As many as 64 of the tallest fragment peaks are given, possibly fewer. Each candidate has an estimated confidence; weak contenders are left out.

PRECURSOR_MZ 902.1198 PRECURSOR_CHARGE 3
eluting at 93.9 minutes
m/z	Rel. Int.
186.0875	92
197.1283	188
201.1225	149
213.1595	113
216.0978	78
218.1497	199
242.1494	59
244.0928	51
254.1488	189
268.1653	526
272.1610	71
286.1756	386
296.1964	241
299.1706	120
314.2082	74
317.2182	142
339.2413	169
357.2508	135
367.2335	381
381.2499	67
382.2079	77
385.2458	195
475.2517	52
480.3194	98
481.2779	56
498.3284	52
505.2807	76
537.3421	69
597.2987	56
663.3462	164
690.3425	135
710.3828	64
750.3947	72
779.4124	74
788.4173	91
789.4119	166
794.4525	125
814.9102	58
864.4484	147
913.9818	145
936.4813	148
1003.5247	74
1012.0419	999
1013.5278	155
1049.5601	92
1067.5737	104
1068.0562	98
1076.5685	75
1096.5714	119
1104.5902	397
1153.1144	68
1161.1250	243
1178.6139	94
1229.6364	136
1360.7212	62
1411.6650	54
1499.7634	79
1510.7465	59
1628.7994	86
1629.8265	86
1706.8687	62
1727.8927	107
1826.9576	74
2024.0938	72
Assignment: [Carbamidomethyl]-GEKPGAIASQTSDNLELFVNTGAAEK
Certainty: unlikely
Other candidates: GEK[Carbamidomethyl]PGAIASQTSDNLELFVNTGAAEK (unlikely); GE[Carbamidomethyl]KPGAIASQTSDNLELFVNTGAAEK (unlikely)
Peaks accounted for (best match): 789.4119 is y8; 936.4813 is y9; 690.3425 is y7; 1178.6139 is y11; 1049.5601 is y10; 216.0978 is a2; 382.2079 is b8-H2O 2+; 710.3828 is b7; 597.2987 is b6; 475.2517 is y5; 244.0928 is b2

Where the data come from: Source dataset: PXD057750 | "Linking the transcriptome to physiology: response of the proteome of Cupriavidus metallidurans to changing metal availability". This one is from Cupriavidus metallidurans CH34. Sample conditions: medium: Tris-buffered mineral salt medium with sodium gluconate. Digestion of the proteins employed trypsin. Acquisition: HCD on Orbitrap Exploris 480.